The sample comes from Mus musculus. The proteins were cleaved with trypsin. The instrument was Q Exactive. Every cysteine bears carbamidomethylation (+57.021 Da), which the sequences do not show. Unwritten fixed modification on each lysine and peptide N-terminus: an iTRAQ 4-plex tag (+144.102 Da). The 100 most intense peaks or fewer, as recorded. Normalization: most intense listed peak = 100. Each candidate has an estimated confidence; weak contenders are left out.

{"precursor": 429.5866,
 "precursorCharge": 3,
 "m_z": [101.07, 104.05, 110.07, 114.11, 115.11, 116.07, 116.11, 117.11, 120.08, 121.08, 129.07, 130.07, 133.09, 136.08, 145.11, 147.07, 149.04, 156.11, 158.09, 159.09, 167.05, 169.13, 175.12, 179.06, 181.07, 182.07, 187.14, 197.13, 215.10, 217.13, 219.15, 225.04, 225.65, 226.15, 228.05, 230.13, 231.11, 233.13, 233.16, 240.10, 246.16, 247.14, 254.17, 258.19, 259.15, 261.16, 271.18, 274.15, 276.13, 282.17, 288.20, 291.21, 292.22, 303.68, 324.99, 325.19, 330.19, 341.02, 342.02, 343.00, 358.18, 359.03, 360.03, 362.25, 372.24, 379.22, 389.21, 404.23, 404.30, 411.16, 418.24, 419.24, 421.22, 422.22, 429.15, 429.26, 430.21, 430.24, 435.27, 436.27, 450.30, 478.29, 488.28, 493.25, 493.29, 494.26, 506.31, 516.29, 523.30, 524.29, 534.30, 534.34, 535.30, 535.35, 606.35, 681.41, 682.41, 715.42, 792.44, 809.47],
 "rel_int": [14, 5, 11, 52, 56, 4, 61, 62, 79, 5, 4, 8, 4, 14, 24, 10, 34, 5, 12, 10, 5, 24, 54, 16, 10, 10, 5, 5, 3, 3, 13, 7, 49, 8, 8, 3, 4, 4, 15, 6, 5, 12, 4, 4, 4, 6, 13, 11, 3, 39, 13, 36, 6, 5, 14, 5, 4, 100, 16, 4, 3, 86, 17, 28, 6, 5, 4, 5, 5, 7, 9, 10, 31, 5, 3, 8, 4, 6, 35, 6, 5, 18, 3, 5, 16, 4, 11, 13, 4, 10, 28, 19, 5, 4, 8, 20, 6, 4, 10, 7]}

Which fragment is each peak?
- y(1), 175.12
- y(2), 288.20
- y(3), 435.27
- y(4), 534.34
- y(5), 681.41
- y(6), 809.47
- b(1), 282.17
- b(2), 379.22
- b(3), 478.29
- b(4), 606.35
- b(4)²⁺, 303.68
- y(1)-NH3, 158.09
- y(2)-NH3, 271.18
- y(3)-NH3, 418.24
- y(6)-NH3, 792.44
- a(1), 254.17
- a(3), 450.30
- PVQ internal, 325.19
- immonium Q, 101.07
- immonium H, 110.07
- immonium F, 120.08
- tag ion, 145.11
- tag reporter, 114.11
- tag reporter, 115.11
- tag reporter, 116.11
- tag reporter, 117.11
- immonium F iso1, 121.08
- y(3) iso1, 436.27
- y(4) iso1, 535.35
- y(5) iso1, 682.41

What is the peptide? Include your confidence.
HPVQFVFLR
Conf.: near certain, 99%
Other contenders: none

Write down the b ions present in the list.
b1, b2, b3 and b4.

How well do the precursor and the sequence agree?
Calc. m/z 429.5878, error -2.9 ppm.

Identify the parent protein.
GDP-Man:Man(3)GlcNAc(2)-PP-Dol alpha-1,2-mannosyltransferase (Alg11, Q3TZM9), residues 126 to 134.

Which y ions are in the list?
y1, y2, y3, y4, y5 and y6.